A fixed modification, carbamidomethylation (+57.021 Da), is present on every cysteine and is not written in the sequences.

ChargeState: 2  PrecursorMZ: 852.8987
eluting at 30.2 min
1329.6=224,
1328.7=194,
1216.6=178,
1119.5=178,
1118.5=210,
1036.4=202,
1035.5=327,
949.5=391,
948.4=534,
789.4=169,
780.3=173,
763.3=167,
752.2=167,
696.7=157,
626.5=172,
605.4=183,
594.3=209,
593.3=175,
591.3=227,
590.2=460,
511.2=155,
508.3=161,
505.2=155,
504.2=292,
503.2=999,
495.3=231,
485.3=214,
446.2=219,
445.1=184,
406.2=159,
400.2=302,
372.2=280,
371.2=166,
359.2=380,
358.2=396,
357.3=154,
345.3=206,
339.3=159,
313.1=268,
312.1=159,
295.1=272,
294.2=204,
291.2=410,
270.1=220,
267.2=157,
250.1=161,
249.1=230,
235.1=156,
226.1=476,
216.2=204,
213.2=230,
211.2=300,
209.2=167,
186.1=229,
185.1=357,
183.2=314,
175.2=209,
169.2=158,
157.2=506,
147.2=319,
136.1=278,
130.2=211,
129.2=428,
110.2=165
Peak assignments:
m/z 147.2: y1 +K
m/z 291.2: y3 +GS
m/z 406.2: y4 +D
m/z 503.2: y5 +P
m/z 590.2: y6 +S
m/z 780.3: y7 +W[Trp->Kynurenin]
m/z 948.4: y9 +PA
m/z 1035.5: y10 +S
m/z 696.7: y13^2 +PLM[Oxidation]
m/z 185.1: b2 +SP
m/z 313.1: b3 +Q
m/z 216.2: y2-H2O
m/z 485.3: y5-H2O
m/z 763.3: y7-NH3
m/z 295.1: b3-H2O
m/z 157.2: a2
m/z 495.3: a5
m/z 504.2: y5+i
m/z 591.3: y6+i
m/z 949.5: y9+i
m/z 1036.4: y10+i
Likeliest peptide: SPQPLM[Oxidation]SPAW[Trp->Kynurenin]SPDGSK (prob. 0.90)
Formula: C73H113N19O26S | Monoisotopic mass: 1703.7825 Da | Share of listed intensity explained: 42% | Bond coverage: 10 of 15 | Precursor neutral mass: 1703.783 Da

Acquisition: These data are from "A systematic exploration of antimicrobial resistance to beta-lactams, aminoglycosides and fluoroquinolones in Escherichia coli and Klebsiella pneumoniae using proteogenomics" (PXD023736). The sample analysed here came from Escherichia coli. Recorded for this sample: material: cell pellet; medium: Mueller-Hinton II broth; time: overnight culture. The proteins underwent trypsin digestion. The mass spectrometer used was Orbitrap Fusion Lumos, with HCD as the fragmentation method. Fragments were measured at unit resolution, so match them within 0.5 m/z.